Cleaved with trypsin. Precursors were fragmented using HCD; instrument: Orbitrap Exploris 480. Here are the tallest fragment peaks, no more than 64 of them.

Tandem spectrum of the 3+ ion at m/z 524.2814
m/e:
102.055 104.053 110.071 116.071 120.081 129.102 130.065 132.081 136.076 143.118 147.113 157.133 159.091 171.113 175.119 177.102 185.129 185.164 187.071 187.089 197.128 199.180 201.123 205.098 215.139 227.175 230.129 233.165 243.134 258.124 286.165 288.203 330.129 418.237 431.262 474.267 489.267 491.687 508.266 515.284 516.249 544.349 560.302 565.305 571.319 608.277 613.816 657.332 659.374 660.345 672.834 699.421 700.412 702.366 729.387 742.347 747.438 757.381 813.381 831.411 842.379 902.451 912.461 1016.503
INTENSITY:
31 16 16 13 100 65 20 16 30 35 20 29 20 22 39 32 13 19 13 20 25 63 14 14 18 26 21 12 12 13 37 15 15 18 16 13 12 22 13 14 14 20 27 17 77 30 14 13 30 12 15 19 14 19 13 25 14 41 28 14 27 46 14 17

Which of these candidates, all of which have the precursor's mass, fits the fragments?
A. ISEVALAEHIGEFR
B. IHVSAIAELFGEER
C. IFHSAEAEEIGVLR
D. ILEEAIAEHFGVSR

Option D. Tally of matched b and y ions: 3 for A, 2 for B, 4 for C and 10 for D.

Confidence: 99%
Matched peaks: 102.055 is E immonium; 110.071 is H immonium; 120.081 is F immonium; 175.119 is y1; 199.180 is a2; 227.175 is b2; 330.129 is int(EEA); 418.237 is y4; 508.266 is y9^2; 565.305 is y5; 672.834 is y12^2; 702.366 is y6; 729.387 is y13^2; 831.411 is y7; 902.451 is y8
Likely co-fragmented peptide: GKFPIGVIGEPGELR (3+), giving 288.203 is y2; 474.267 is y4; 571.319 is y5; 699.421 is b7; 757.381 is y7